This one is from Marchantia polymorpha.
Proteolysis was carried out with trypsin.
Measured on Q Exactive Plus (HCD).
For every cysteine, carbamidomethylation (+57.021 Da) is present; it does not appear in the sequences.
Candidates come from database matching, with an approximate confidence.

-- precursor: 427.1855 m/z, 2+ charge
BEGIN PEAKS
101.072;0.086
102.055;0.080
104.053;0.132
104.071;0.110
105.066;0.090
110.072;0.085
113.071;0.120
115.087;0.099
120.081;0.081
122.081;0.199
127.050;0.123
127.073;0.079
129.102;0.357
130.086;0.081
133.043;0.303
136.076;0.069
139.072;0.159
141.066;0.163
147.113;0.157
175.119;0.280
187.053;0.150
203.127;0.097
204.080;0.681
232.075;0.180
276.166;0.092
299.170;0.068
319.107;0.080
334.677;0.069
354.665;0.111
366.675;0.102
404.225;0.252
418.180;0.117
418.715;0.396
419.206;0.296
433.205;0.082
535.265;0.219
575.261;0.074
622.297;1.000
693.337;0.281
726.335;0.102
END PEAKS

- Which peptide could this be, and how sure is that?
  CASMQTR, probability 99%

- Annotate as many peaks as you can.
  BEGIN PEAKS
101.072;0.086 Q immonium
102.055;0.080 none
104.053;0.132 M immonium
104.071;0.110 none
105.066;0.090 none
110.072;0.085 none
113.071;0.120 none
115.087;0.099 none
120.081;0.081 none
122.081;0.199 none
127.050;0.123 none
127.073;0.079 none
129.102;0.357 none
130.086;0.081 none
133.043;0.303 a1
136.076;0.069 none
139.072;0.159 none
141.066;0.163 none
147.113;0.157 none
175.119;0.280 y1
187.053;0.150 none
203.127;0.097 none
204.080;0.681 a2
232.075;0.180 b2
276.166;0.092 y2
299.170;0.068 none
319.107;0.080 b3
334.677;0.069 none
354.665;0.111 none
366.675;0.102 none
404.225;0.252 y3
418.180;0.117 parent-H2O++
418.715;0.396 none
419.206;0.296 none
433.205;0.082 none
535.265;0.219 y4
575.261;0.074 none
622.297;1.000 y5
693.337;0.281 y6
726.335;0.102 none
END PEAKS

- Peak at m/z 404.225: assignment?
  You are looking at y3 at m/z 404.225, which corresponds to the last 3 residues (QTR), charge 1+.

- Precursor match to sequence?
  The m/z calculates to 427.1864, so the error is -2.1 ppm.